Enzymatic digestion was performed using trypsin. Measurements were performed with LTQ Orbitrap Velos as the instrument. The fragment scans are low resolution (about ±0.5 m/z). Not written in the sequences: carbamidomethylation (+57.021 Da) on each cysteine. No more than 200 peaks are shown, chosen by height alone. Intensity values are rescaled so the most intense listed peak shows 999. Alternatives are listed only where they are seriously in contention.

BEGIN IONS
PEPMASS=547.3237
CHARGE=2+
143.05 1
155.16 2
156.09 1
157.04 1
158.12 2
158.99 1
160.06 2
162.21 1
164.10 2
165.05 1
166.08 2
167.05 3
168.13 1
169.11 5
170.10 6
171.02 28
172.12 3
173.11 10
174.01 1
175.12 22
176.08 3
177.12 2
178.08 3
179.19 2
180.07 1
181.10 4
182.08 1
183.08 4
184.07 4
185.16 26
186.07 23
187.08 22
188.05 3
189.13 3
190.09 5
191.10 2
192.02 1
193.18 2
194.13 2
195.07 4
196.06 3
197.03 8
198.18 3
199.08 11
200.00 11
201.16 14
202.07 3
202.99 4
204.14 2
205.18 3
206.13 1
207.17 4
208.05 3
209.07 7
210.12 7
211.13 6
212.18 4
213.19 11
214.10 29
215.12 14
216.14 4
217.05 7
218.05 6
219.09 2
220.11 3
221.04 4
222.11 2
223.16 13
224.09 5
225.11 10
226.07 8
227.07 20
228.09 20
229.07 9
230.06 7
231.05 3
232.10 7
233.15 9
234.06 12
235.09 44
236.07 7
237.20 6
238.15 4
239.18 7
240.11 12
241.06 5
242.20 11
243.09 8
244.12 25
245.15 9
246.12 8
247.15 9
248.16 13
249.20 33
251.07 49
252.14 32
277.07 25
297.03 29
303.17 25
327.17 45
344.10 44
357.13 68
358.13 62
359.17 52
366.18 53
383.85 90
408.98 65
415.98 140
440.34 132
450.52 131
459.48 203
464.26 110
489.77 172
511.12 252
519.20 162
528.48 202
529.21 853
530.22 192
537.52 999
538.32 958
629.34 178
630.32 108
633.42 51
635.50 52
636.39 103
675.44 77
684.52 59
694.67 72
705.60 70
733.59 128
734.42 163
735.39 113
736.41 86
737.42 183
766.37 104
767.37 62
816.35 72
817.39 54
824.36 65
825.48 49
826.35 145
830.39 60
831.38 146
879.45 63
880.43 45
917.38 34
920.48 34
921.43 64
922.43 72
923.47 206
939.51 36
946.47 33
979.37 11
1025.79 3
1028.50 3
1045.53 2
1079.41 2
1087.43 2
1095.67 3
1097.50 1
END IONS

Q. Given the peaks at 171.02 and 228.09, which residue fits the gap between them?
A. The interval measures 57.07 and matches glycine (G), residue mass 57.02.

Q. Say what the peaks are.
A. y2 = 252.14; y4 = 464.26; y6 = 636.39; y7 = 737.42; y9 = 923.47; b2 = 171.02; b3 = 228.09; b4 = 357.13; b6 = 529.21; y2-NH3 = 235.09; b6-H2O = 511.12; b9-H2O = 824.36; b6 13C = 530.22

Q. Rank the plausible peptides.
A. GLGETATVLTK(+4) (prob. 0.99)

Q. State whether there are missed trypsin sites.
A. Missed cleavages: none.

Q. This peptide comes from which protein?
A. DDB1- and CUL4-associated factor 1 (DCAF1, Q9Y4B6), residues 862 to 872.